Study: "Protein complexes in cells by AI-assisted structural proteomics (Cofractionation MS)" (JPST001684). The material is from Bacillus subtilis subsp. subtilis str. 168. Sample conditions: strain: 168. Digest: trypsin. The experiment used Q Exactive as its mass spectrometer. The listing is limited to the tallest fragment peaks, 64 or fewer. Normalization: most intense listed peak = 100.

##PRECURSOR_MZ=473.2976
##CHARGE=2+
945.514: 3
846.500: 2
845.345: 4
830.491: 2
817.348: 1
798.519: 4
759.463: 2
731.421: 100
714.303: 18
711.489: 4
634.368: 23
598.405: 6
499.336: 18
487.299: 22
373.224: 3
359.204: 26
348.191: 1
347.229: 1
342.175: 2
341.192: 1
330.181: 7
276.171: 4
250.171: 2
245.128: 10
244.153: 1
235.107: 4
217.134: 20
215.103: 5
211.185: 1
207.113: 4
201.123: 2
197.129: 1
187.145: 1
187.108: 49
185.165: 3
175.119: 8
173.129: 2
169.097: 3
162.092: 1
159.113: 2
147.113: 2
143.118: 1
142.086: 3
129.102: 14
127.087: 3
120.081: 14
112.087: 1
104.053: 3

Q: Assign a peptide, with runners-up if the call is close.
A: FSIVPVKR
Est. probability: 99%

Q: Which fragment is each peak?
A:
ion	m/z
imm R-NH3	112.087
imm F	120.081
y1	175.119
a2	207.113
b2	235.107
y4^2	250.171
b3-H2O	330.181
b3	348.191
y4	499.336
y5	598.405
y6	711.489
y7	798.519

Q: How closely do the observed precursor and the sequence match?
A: Calculated m/z 473.2976 implies an error of -0.1 ppm.

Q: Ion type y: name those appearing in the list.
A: y1, y4, y5, y6 and y7.

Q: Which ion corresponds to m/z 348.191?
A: For m/z 348.191, the assignment is b3: the first 3 residues (FSI), charge 1+.